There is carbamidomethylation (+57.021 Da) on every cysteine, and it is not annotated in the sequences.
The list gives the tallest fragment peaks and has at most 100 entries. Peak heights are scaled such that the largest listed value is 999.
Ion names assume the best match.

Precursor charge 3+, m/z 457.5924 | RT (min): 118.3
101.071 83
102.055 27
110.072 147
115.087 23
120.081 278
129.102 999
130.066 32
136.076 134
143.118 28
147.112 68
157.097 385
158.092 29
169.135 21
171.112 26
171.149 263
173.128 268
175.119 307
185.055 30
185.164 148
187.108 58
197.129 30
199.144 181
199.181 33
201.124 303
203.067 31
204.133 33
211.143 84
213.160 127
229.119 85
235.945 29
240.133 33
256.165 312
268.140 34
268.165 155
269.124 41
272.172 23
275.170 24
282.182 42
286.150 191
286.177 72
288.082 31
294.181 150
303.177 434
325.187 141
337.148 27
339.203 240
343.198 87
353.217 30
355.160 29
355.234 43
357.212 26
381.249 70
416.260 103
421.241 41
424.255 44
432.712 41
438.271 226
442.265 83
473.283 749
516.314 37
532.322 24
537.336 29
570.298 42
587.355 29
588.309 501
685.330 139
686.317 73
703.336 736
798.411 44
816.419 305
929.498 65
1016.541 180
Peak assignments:
immonium Q: 101.071
a2: 129.102
internal GI-28: 143.118
b2: 157.097
y1-17: 158.092
internal GI: 171.112
internal VV-28: 171.149
internal SI-28: 173.128
y1: 175.119
internal VS: 187.108
internal VV: 199.144
internal SI: 201.124
internal LD: 229.119
b3: 256.165
internal VVS-18: 268.165
y2-17: 286.150
internal VVS: 286.177
internal DDG: 288.082
y2: 303.177
b4: 355.234
y3: 416.260
b5-18: 424.255
b5: 442.265
y4: 473.283
b6-18: 537.336
y5-18: 570.298
y5: 588.309
y6-18: 685.330
y6: 703.336
y7-18: 798.411
y7: 816.419
y8: 929.498
y9: 1016.541
Suggested sequence: GVVVSILDDGIQR - 99%
Modifications: none | Chemical formula: C59H103N17O20 | Cleavages seen: 11 of 12 | Measured neutral mass: 1369.755 Da

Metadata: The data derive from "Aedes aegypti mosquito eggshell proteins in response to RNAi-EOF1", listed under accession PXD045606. The specimen is from Aedes aegypti aegypti. Aedes aegypti females were injected with dsRNA against eggshell organizing factor 1 (EOF1) or a firefly luciferase control, then blood fed. Eggshells from mature follicles were isolated and their proteins compared by proteomics to find proteins changed by EOF1 knockdown. Recorded for this sample: material: eggshell from mature ovarian follicles; extract: 6 M guanidine hydrochloride extraction, gel band; time: 4 days after blood meal. For digestion, trypsin was used. The data come from Q Exactive Plus.